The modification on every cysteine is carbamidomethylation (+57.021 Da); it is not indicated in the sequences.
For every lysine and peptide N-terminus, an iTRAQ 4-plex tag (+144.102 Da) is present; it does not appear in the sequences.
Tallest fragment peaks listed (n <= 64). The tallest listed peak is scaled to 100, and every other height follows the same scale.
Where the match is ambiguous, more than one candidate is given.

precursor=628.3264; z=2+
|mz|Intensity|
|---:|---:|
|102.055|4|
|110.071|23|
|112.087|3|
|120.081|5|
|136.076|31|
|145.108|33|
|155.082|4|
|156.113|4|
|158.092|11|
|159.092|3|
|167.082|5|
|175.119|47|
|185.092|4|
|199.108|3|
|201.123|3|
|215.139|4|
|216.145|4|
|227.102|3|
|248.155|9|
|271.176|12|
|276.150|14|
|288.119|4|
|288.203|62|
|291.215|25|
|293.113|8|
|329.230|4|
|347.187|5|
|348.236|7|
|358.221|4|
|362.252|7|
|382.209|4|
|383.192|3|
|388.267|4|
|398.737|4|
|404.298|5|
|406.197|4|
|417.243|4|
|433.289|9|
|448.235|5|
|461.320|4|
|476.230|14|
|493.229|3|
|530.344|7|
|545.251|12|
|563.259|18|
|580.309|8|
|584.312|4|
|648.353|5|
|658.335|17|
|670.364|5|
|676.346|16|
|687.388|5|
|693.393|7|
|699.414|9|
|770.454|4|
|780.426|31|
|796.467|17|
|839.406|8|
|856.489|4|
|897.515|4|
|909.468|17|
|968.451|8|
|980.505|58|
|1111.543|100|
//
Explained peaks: [(288.203, "y2"), (980.505, "y8"), (175.119, "y1"), (145.108, "tag ion"), (780.426, "y6"), (136.076, "immonium Y"), (563.259, "b4"), (909.468, "y7"), (658.335, "b5-H2O"), (676.346, "b5"), (276.150, "b1"), (476.230, "b3"), (545.251, "b4-H2O"), (271.176, "y2-NH3"), (158.092, "y1-NH3"), (248.155, "a1"), (839.406, "b6"), (580.309, "y4"), (968.451, "b7"), (293.113, "int(YE)"), (693.393, "y5"), (448.235, "a3"), (347.187, "b2"), (648.353, "a5"), (417.243, "y3"), (102.055, "immonium E"), (288.119, "int(AES)"), (406.197, "int(LYE)"), (493.229, "int(ESLY)"), (112.087, "immonium R-NH3"), (201.123, "int(SL)")]
Peptide matches:
* MAESLYEIR: near certain
Molecular formula: C52[13C]3H90N13[15N]O17S; Calculated mass: 1254.6400 Da; Precursor error: -1.4 ppm; Matched intensity: 61%; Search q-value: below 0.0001; Protein match: Transmembrane 9 superfamily member 1 (Tm9sf1, Q9DBU0); Location: 88-96; Taxon: Mus musculus

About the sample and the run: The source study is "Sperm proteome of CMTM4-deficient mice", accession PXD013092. In terms of species, the sample is from Mus musculus. Recorded for this sample: material: sperm; itraq mix: Cmtm4 knockout and wild type. Protein cleavage by trypsin. Which instrument? Q Exactive.